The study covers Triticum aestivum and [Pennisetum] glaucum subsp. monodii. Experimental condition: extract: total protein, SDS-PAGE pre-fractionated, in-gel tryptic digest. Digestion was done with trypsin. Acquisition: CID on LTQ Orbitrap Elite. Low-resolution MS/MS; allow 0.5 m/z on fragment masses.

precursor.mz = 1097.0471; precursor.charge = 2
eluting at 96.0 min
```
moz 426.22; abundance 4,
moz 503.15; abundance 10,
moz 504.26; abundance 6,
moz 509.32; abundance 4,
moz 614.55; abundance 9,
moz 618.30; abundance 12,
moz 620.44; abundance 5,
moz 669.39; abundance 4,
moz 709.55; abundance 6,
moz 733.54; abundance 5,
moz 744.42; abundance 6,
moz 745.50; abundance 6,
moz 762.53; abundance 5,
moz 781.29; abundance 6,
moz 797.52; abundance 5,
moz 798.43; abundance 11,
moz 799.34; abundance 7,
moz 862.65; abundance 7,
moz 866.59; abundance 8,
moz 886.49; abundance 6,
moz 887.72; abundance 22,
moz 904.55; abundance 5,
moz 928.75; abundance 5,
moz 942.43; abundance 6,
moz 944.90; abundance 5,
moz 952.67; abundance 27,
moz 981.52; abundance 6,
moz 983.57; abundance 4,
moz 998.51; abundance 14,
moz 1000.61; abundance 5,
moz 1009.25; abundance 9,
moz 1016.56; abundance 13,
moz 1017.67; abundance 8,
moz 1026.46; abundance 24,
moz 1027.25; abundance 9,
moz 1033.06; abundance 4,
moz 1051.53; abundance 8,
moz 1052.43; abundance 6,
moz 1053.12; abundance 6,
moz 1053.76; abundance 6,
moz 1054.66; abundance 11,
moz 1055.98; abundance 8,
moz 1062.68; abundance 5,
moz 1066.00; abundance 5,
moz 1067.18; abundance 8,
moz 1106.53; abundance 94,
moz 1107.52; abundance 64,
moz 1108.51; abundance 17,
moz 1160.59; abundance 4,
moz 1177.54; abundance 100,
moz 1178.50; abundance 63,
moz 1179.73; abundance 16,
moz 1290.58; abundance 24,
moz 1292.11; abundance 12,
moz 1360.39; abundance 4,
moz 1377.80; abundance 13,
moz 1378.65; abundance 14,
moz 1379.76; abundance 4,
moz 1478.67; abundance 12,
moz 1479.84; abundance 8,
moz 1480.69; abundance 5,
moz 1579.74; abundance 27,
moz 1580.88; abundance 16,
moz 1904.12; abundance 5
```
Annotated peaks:
503.15	y4
618.30	y5
1009.25	y8
1106.53	y9
1177.54	y10
1290.58	y11
1377.80	y12
1478.67	y13
1579.74	y14
952.67	y17 2+
1026.46	y18 2+
1016.56	b10
1160.59	y10-NH3
798.43	b8-H2O
886.49	b9-NH3
998.51	b10-H2O
1017.67	b10 iso1
1107.52	y9 iso1
1178.50	y10 iso1
1479.84	y13 iso1
1580.88	y14 iso1
Call: AAFPNITTSIAPFEDDTVQR 99%
Formula: C97H149N25O33
Calculated mass: 2192.0750 Da
Bond coverage: 11 of 19
Stretches of unproven order: P4-I6, F13-D15, T17-R20